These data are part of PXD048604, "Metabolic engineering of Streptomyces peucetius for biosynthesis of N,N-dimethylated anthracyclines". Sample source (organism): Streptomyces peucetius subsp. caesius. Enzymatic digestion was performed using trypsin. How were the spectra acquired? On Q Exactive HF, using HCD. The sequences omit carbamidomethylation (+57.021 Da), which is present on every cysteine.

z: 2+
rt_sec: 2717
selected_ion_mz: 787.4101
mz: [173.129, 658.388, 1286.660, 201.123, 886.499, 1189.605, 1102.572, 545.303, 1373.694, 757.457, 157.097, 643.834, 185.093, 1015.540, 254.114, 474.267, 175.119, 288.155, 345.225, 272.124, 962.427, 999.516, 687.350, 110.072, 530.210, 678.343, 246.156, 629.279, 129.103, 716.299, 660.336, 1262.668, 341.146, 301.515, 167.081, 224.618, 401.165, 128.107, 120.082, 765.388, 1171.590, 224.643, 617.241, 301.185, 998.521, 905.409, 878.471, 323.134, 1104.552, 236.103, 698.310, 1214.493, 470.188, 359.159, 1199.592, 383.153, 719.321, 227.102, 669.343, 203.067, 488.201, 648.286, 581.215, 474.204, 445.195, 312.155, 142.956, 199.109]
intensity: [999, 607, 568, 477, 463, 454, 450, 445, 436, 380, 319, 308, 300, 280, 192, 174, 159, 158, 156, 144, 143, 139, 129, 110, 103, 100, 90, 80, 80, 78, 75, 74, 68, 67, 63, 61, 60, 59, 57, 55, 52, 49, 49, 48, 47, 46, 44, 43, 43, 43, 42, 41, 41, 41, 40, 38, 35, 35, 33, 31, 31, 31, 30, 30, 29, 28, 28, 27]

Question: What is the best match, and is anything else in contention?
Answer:
- TVSPSSEEVLAEVAR | very high

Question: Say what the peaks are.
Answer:
- 175.119: y(1)
- 246.156: y(2)
- 345.225: y(3)
- 474.267: y(4)
- 545.303: y(5)
- 658.388: y(6)
- 757.457: y(7)
- 886.499: y(8)
- 1015.540: y(9)
- 1102.572: y(10)
- 1189.605: y(11)
- 1286.660: y(12)
- 643.834: y(12)²⁺
- 1373.694: y(13)
- 687.350: y(13)²⁺
- 201.123: b(2)
- 288.155: b(3)
- 998.521: y(9)-NH3
- 1171.590: y(11)-H2O
- 678.343: y(13)-H2O²⁺
- 173.129: a(2)
- 157.097: internal-SP-CO
- 167.081: internal-SP-H2O
- 185.093: internal-SP
- 254.114: internal-SPS-H2O
- 272.124: internal-SPS
- 359.159: internal-SPSS
- 401.165: internal-PSSE
- 445.195: internal-SEEV
- 530.210: internal-PSSEE
- 629.279: internal-PSSEEV

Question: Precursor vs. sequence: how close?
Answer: m/z (calc) = 787.4070; error = +3.9 ppm.

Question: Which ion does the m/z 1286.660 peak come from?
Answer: The peak at m/z 1286.660 is the ion y(12), which here means the last 12 residues (PSSEEVLAEVAR), charge 1+.

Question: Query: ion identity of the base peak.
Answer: The ion observed at m/z 173.129 is a(2). It represents the first 2 residues (TV), charge 1+, minus CO.